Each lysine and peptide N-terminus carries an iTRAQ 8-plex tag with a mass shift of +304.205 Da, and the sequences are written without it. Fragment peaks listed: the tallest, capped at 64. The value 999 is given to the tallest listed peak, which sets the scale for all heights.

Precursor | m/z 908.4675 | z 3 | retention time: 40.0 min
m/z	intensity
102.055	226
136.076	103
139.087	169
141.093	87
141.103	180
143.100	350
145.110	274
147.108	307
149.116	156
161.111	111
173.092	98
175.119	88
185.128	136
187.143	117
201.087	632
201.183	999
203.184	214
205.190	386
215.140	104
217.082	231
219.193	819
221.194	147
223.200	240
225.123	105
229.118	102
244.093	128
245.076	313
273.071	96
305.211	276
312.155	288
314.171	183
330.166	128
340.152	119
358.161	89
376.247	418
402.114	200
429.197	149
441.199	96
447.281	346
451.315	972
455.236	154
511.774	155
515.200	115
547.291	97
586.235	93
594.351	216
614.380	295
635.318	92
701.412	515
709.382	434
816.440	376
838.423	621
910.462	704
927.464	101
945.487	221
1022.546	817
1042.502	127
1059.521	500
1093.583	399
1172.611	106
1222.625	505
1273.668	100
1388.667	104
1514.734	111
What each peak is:
  451.315 y_1
  614.380 y_2
  701.412 y_3
  816.440 y_4
  945.487 y_5
  1059.521 y_6
  1172.611 y_7
  1273.668 y_8
  1388.667 y_9
  376.247 b_1
  447.281 b_2
  594.351 b_3
  709.382 b_4
  838.423 b_5
  1022.546 b_7
  1093.583 b_8
  1222.625 b_9
  927.464 y_5-H2O
  1042.502 y_6-NH3
  173.092 internal-EA-CO
  185.128 internal-AI
  187.143 internal-TL-CO
  201.087 internal-EA
  215.140 internal-TL
  217.082 internal-DT
  229.118 internal-LD
  244.093 internal-NE
  245.076 internal-DE
  312.155 internal-LDT-H2O
  314.171 internal-EAI
  330.166 internal-LDT
  340.152 internal-ELD-H2O
  358.161 internal-ELD
  429.197 internal-DEAI
  102.055 Imm-E
  136.076 Imm-Y
  305.211 whole tag
Hits:
- AAFDEAIAELDTLNEDSYK 99%
Formula: C106[13C]14H187N27[15N]2O42
Share of listed intensity explained: 62%
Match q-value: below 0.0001
Source protein: Tyrosine 3-monooxygenase/tryptophan 5-monooxygenase activation protein beta (A0A3Q1EX48)
Residues: 194-212
Neutral mass: 2722.381 Da
Residues the ladder does not order: A6-I7

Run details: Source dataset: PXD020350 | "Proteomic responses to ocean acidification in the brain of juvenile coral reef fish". Origin (species): Acanthochromis polyacanthus. Experimental condition: material: whole brain; time: juvenile, 5 weeks old; extract: protein, tryptic peptides, SCX fractionated; mixed channels: control and elevated CO2 (short-term, long-term, inter-generational) for sensitive and tolerant parental phenotypes. The enzyme used for digestion was trypsin. The data come from Q Exactive HF.